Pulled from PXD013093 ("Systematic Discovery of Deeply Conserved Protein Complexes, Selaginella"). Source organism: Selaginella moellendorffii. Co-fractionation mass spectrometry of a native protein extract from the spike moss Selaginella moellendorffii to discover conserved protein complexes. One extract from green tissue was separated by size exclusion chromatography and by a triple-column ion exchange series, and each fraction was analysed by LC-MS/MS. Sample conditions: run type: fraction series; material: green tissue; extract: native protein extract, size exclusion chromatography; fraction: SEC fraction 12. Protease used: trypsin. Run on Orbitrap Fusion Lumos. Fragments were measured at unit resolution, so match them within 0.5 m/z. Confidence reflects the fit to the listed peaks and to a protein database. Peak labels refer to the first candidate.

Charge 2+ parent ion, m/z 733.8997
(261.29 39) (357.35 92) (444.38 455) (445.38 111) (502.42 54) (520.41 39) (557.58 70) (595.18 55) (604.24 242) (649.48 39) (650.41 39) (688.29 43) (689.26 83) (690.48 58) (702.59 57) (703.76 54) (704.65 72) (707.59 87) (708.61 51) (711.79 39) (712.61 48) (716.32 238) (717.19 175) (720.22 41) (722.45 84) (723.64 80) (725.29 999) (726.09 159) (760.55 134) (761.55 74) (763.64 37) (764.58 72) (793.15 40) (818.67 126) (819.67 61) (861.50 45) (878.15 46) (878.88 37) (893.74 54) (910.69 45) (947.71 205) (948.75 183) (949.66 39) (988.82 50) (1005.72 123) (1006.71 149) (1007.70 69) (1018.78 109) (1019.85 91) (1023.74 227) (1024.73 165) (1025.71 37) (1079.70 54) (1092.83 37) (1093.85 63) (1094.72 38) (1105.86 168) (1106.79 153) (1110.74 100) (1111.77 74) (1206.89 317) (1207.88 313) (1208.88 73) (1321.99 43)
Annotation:
y3+	357.35
y4+	444.38
y5+	557.58
y6+	704.65
y7+	818.67
y8+	947.71
y9+	1018.78
y10+	1105.86
y11+	1206.89
y11++	604.24
b2+	261.29
b5+	520.41
b6+	649.48
b7+	763.64
b8+	910.69
b9+	1023.74
b10+	1110.74
b5-H2O+	502.42
b8-NH3+	893.74
b9-H2O+	1005.72
b9-NH3+	1006.71
b10-H2O+	1092.83
b10-NH3+	1093.85
precursor-H2O++	725.29
y4+ 13C	445.38
y7+ 13C	819.67
b9-NH3+ 13C	1007.70
b9+ 13C	1024.73
b10-NH3+ 13C	1094.72
b10+ 13C	1111.77
Proposed peptide: FLTSAENFISPLK [confident]
Theoretical neutral mass: 1465.7817 Da
Mass error: +2.2 ppm
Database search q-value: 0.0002
Observed mass: 1465.785 Da
Order not shown by the fragments: F1-L2, P11-K13